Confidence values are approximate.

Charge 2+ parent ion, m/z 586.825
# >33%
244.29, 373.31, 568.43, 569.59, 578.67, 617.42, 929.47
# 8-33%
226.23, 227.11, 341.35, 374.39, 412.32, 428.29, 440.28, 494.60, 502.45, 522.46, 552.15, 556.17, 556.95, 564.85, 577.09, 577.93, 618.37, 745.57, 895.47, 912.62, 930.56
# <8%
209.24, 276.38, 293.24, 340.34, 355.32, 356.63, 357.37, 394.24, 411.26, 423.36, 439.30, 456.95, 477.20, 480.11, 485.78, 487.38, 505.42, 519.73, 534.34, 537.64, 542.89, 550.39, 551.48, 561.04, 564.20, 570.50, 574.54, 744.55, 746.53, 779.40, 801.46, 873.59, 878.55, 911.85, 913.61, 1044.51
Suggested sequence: ANNQKPYLPK
Match probability: 99%
PTMs: none
Calculated monoisotopic mass: 1171.6350 Da
Bond coverage: 7 of 9
Residues whose order the peaks leave open: P6-Y7, P9-K10
Interpreted peaks: 244.29 y2, 357.37 y3, 617.42 y5, 745.57 y6, 373.31 y6^2+, 873.59 y7, 494.60 y8^2+, 551.48 y9^2+, 428.29 b4, 929.47 b8, 226.23 y2-18, 227.11 y2-17, 340.34 y3-17, 502.45 y4-18, 411.26 b4-17, 912.62 b8-17, 577.93 prec-18^2+, 618.37 y5 isotope, 746.53 y6 isotope, 913.61 b8-17 isotope, 930.56 b8 isotope

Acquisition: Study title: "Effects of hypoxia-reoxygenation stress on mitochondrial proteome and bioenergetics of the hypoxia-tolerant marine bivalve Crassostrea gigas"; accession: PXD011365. Sample organism: Magallana gigas. The proteins were cleaved with trypsin. The fragmentation method was CID. Fragment m/z values are accurate only to about 0.5.